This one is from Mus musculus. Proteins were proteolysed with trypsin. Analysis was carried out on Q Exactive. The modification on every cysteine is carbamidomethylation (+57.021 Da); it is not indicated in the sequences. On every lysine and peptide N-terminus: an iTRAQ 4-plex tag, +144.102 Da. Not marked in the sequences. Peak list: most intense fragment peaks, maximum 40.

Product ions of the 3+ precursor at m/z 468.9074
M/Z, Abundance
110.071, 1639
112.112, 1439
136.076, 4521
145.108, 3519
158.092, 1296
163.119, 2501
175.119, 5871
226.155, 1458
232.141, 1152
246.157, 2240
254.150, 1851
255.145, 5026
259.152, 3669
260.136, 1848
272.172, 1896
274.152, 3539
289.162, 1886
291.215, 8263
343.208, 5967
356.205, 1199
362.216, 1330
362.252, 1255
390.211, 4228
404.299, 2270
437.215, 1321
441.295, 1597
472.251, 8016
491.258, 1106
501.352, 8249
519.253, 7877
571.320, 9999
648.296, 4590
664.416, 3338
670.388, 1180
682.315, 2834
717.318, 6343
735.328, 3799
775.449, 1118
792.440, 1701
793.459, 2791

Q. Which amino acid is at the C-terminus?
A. Arginine (R)

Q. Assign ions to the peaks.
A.
y1 +R 175.119
y2 +P 272.172
y3 +A 343.208
y4 +E 472.251
y5 +V 571.320
y6 +V 670.388
b1 +S 232.141
b3 +SA 390.211
b4 +E 519.253
b5 +E 648.296
b6 +S 735.328
y1-NH3 158.092
y2-NH3 255.145
b6-H2O 717.318
a3 362.216
a4 491.258
cleaved tag 145.108

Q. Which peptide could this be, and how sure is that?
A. SSAEESVVEAPR, high

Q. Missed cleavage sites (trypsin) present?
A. Zero.

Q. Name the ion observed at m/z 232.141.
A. The ion b1 accounts for m/z 232.141: the first residue (S), charge 1+.

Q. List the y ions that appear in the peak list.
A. y1, y2, y3, y4, y5 and y6.

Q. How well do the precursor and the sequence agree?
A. m/z calculated: 468.9078. Resulting error: -0.7 ppm.